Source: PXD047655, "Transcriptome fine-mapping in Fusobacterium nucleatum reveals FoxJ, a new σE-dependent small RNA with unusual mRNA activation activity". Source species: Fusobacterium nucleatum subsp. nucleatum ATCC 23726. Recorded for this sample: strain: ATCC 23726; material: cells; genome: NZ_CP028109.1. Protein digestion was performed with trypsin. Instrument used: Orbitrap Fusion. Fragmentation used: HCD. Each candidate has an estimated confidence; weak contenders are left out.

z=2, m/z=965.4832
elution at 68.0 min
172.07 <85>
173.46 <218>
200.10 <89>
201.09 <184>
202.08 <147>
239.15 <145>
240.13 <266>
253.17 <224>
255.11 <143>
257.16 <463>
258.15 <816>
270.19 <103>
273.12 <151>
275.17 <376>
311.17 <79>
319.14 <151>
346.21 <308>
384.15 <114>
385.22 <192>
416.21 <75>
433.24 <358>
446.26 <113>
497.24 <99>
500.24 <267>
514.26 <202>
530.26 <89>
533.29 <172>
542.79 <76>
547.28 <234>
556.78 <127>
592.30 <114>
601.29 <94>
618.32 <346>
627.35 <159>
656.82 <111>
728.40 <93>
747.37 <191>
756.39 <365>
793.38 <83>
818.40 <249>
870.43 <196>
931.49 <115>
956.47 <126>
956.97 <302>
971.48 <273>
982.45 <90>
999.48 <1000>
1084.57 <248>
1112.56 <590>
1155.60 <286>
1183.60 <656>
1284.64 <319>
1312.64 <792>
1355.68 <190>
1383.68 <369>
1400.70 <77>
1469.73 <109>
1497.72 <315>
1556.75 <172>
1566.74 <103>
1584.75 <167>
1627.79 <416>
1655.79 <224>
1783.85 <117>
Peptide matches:
* LRDELENELAEANSAQK | 99%
Elemental formula: C79H132N24O32
Calculated monoisotopic mass: 1928.9439 Da
Precursor error: +4.1 ppm
Share of listed intensity explained: 90%
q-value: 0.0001
Source protein: DNA-directed RNA polymerase subunit beta' (rpoC, Q8RHI7)
Position in protein: 186-202
Annotated peaks: 200.10 int. AQ, 201.09 int. AE, 202.08 int. NS, 253.17 b2-NH3, 255.11 int. ANS-H2O, 257.16 y2-H2O, 258.15 y2-NH3, 270.19 b2, 273.12 int. ANS, 275.17 y2, 346.21 y3, 385.22 b3, 416.21 y4-NH3, 433.24 y4, 497.24 b4-NH3, 500.24 b8++, 514.26 b4, 530.26 y5-NH3, 547.28 y5, 556.78 b9++, 592.30 b10++, 601.29 y6-NH3, 618.32 y6, 627.35 b5, 656.82 b11++, 728.40 a6, 747.37 y7, 756.39 b6, 818.40 y8, 870.43 b7, 931.49 y9, 956.47 p-H2O++, 956.97 p-NH3++, 971.48 a8, 982.45 b8-NH3, 999.48 b8, 1084.57 a9, 1112.56 b9, 1155.60 a10, 1183.60 b10, 1284.64 a11, 1312.64 b11, 1355.68 a12, 1383.68 b12, 1469.73 a13, 1497.72 b13, 1556.75 a14, 1566.74 b14-H2O, 1584.75 b14, 1627.79 a15, 1655.79 b15, 1783.85 b16